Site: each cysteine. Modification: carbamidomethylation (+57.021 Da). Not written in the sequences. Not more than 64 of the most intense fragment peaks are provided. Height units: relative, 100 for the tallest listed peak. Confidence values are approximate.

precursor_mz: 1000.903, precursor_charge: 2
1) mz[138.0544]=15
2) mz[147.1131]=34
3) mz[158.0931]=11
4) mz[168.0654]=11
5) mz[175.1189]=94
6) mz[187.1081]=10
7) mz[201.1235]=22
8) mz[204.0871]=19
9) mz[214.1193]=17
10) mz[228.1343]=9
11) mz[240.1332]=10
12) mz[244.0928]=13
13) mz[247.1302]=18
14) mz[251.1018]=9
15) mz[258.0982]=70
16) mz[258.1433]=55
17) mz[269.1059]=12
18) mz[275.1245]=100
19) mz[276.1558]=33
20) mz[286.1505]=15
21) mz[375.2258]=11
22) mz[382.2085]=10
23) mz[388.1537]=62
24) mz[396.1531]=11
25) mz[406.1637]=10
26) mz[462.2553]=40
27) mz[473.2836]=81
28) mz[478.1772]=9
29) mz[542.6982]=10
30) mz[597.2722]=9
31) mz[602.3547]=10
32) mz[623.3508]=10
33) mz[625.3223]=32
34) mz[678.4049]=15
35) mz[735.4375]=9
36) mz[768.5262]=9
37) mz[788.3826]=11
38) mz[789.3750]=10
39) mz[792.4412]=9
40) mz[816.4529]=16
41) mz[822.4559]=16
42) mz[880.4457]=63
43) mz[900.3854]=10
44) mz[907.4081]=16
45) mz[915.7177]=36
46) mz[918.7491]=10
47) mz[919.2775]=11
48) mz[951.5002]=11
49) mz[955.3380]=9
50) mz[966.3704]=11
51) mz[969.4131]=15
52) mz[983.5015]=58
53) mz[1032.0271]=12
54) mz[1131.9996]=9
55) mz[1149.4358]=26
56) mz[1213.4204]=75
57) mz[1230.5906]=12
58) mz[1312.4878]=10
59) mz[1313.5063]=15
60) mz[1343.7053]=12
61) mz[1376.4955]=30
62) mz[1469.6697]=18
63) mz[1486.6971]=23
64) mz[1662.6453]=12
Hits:
1. HHMM[Oxidation]GETDEEYYSVEK (confidence 99%)
Modified residues: oxidation on M4
Chemical formula: C84H121N21O32S2
Share of listed intensity explained: 40%
Cleavages seen: 10 of 15
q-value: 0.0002
Neutral mass: 1999.791 Da
Residues the ladder does not order: M4-D8
Ion assignments:
275.1245	b2
1213.4204	b10
388.1537	b3-H2O
258.1433	y2-H2O
462.2553	y4
147.1131	y1
276.1558	y2
625.3223	y5
1376.4955	b11
1149.4358	b10-CH4SO
247.1302	a2
788.3826	y6
375.2258	y3
900.3854	y7-NH3
406.1637	b3
542.6982	b9++
1312.4878	b11-CH4SO
955.3380	b8
478.1772	b8++

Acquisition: Sample origin: Schistosoma mansoni. The sample: material: male posterior third (back end); time: adult, 45 days after mouse infection; sex: male. Digestion of the proteins employed trypsin.